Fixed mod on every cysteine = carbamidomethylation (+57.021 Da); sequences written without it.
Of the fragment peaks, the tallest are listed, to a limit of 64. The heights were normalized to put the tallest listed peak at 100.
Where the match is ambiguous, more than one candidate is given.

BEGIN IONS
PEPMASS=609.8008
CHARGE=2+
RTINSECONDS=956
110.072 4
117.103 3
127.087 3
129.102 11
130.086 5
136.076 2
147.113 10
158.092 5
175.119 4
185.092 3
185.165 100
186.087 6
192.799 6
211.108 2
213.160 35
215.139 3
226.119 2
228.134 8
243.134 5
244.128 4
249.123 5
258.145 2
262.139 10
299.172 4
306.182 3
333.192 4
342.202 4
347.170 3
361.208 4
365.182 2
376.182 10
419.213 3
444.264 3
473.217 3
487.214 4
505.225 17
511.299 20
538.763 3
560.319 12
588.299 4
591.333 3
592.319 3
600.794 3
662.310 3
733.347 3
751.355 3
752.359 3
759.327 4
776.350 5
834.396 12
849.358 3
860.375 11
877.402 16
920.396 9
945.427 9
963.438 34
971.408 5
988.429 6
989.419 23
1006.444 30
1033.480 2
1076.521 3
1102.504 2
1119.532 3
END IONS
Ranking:
  VIETNREN(deam)DK (confidence 45%)
  VIETNR(cit)ENDK (confidence 40%)
  VIETN(deam)RENDK (confidence 10%)
Organism: Homo sapiens
Annotation (first sequence):
m/z 147.11: y1
m/z 262.14: y2
m/z 662.31: y5
m/z 776.35: y6
m/z 877.40: y7
m/z 1006.44: y8
m/z 1119.53: y9
m/z 213.16: b2
m/z 342.20: b3
m/z 129.10: y1-H2O
m/z 130.09: y1-NH3
m/z 244.13: y2-H2O
m/z 759.33: y6-NH3
m/z 860.38: y7-NH3
m/z 988.43: y8-H2O
m/z 989.42: y8-NH3
m/z 1102.50: y9-NH3
m/z 185.17: a2
m/z 600.79: p-H2O^2
m/z 215.14: int(IE-CO)
m/z 243.13: int(IE)

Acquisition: Organism: Homo sapiens. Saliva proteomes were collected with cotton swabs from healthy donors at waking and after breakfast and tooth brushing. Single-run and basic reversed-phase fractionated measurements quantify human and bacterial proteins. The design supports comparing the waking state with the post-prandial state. The peptides come from proteins digested with trypsin. Method used for fragmentation: HCD.